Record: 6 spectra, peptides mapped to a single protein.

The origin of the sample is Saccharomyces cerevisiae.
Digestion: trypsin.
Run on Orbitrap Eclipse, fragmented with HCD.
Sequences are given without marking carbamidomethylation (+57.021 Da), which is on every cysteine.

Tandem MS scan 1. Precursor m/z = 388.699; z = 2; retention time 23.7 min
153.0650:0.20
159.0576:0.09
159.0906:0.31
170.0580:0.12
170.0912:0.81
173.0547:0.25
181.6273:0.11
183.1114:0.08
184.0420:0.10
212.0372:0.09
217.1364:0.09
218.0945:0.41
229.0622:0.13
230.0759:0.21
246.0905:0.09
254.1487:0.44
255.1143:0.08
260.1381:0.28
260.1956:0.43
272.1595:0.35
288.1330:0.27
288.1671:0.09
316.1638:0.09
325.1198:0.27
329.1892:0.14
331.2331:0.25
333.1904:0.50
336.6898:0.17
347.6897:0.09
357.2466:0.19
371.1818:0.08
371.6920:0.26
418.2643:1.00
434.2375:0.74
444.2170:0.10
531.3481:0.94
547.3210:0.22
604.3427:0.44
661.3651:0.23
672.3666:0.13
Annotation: y2+ +WK 333.1904, y3+ +T 434.2375, y4+ +L 547.3210, y5+ +G 604.3427, y6+ +G 661.3651, b2+ +DG 173.0547, b3+ +G 230.0759, y2-NH3+ 316.1638, int. GLT-H2O 254.1487, int. GLT 272.1595, immonium W 159.0906
Top hit: DGGLTWK, 99%

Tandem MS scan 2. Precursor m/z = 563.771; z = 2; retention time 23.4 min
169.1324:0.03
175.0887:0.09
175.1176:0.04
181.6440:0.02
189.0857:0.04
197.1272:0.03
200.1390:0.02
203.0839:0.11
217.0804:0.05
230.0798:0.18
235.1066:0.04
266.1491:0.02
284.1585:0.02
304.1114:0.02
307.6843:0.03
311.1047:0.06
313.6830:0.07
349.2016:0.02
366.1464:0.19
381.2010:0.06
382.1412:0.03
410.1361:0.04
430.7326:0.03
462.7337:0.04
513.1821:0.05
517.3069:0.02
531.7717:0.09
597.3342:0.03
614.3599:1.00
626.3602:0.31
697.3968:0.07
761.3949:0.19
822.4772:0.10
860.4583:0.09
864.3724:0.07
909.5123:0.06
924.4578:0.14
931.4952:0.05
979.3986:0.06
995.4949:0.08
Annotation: y1+ +R 175.1176, y4+ +TQL 517.3069, y5+ +P 614.3599, y5++ 307.6843, y6+ +M(+15.99) 761.3949, y6++ 381.2010, y7+ +Y 924.4578, y7++ 462.7337, y8+ +A 995.4949, b2+ +MA 203.0839, b3+ +Y 366.1464, b4+ +M(+15.99) 513.1821, y5-NH3+ 597.3342, y6-CH4SO+ 697.3968, y6-CH4SO++ 349.2016, y7-CH4SO+ 860.4583, y7-CH4SO++ 430.7326, y8-CH4SO+ 931.4952, a2+ 175.0887, precursor-CH4SO++ 531.7717, int. AY 235.1066, int. YM(+15.99) 311.1047, int. AYM(+15.99) 382.1412
Top hit: MAYM(+15.99)PTQLR, 99%
Likely also present: SESPVPLGSPR (2+, m/z 563.30): b2+ 217.0804, b3+ 304.1114, y6+ 626.3602, y8+ 822.4772, y9+ 909.5123

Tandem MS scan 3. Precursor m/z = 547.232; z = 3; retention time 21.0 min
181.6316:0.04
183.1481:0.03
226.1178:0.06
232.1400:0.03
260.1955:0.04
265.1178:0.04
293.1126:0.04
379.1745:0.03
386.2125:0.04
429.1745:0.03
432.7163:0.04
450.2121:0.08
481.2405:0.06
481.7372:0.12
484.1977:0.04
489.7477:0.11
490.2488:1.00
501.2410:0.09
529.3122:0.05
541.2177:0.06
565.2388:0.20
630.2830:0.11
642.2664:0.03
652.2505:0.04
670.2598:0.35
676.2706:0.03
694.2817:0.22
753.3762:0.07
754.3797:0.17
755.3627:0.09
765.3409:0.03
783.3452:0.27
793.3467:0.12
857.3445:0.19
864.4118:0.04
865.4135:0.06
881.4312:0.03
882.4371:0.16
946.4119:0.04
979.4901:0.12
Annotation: y2+ +GR 232.1400, y3+ +M(+15.99) 379.1745, y4+ +A 450.2121, y5+ +D 565.2388, y6+ +E 694.2817, y7+ +Y 857.3445, y7++ 429.1745, b4+ 484.1977, b5+ +G 541.2177, b6+ +E 670.2598, b7+ +I 783.3452, b8+ +Y 946.4119, y4-CH4SO+ 386.2125, y5-CH4SO+ 501.2410, y6-CH4SO+ 630.2830, y6-H2O+ 676.2706, y7-CH4SO+ 793.3467, b6-H2O+ 652.2505, b7-H2O+ 765.3409, a6+ 642.2664
Top hit: HSMQGEIYEDAM(+15.99)GR, 99%

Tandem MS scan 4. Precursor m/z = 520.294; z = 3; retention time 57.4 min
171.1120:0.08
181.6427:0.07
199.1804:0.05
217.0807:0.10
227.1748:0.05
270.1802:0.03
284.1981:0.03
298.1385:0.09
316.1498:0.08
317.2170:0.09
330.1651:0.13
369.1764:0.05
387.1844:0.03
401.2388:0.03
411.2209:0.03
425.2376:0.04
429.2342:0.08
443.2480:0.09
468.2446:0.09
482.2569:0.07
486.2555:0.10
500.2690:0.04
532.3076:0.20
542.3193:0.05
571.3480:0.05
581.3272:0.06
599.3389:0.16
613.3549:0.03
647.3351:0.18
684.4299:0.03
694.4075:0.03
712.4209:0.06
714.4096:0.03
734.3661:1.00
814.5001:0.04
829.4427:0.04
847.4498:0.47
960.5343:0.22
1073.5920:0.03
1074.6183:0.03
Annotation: y3+ +GLK 317.2170, y5+ +SQ 532.3076, y6+ +D 647.3351, y7+ +S 734.3661, y8+ +I 847.4498, y9+ +L 960.5343, b2+ +GI 171.1120, b3+ +V 270.1802, b5+ +SE 486.2555, b6+ +I 599.3389, b7+ +L 712.4209, y8-H2O+ 829.4427, b5-H2O+ 468.2446, b6-H2O+ 581.3272, b7-H2O+ 694.4075, a7+ 684.4299, int. IL-CO 199.1804, int. SE 217.0807, int. IL 227.1748, int. VSE-H2O 298.1385, int. VSE 316.1498, int. SEI 330.1651, int. IVSE 429.2342, int. SEIL 443.2480
Top hit: GIVSEILISDSQGLK, 99%

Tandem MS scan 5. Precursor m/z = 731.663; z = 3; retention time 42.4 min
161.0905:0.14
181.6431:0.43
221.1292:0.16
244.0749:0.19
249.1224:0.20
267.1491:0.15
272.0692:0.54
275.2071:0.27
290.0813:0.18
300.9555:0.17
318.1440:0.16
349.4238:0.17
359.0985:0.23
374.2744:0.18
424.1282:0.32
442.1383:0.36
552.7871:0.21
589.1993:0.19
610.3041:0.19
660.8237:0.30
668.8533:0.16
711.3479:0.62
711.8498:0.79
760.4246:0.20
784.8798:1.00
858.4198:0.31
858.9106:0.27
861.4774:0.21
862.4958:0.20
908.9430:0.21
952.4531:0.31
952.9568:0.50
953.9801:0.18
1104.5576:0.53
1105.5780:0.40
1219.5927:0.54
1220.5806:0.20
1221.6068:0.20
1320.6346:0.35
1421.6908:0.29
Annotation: y2+ +KK 275.2071, y3+ +V 374.2744, y6+ +WAE 760.4246, y7+ +T 861.4774, y10+ +GGE 1104.5576, y10++ 552.7871, y11+ +D 1219.5927, y11++ 610.3041, y12+ +T 1320.6346, y12++ 660.8237, y13+ +T 1421.6908, y13++ 711.3479, y14++ +F 784.8798, y15++ +F 858.4198, y16++ +T 908.9430, y17++ +S 952.4531, b2+ +EC 290.0813, b2-H2O+ 272.0692, b3-H2O+ 359.0985, int. TF-CO 221.1292, int. TF 249.1224, y13++ isotope 711.8498, y17++ isotope 952.9568
Top hit: ECSTFFTTDGGETWAEVKK, 99%

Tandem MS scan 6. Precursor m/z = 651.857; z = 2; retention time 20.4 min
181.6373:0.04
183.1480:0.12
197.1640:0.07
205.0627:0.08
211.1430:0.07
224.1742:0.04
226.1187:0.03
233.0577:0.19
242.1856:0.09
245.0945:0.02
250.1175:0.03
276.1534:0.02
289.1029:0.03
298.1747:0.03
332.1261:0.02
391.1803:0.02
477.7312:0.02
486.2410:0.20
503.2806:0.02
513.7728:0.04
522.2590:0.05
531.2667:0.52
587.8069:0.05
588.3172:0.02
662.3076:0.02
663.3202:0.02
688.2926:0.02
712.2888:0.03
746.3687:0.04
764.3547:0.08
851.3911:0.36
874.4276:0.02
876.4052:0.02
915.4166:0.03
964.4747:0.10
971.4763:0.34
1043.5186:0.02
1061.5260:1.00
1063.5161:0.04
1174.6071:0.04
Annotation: y5+ 503.2806, y7+ +TC 764.3547, y8+ +S 851.3911, y9+ +L 964.4747, y10+ +P 1061.5260, y10++ 531.2667, y11+ +I 1174.6071, y11++ 587.8069, b2+ +KI 242.1856, b10+ 1043.5186, b10++ 522.2590, b2-H2O+ 224.1742, int. IP-CO 183.1480, int. IP 211.1430, int. PLS 298.1747, int. PLSTCE 688.2926
Top hit: KIPLSTCEGGLK, 99%

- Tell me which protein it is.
  Vacuolar protein sorting/targeting protein VPS10 (PEP1, P32319).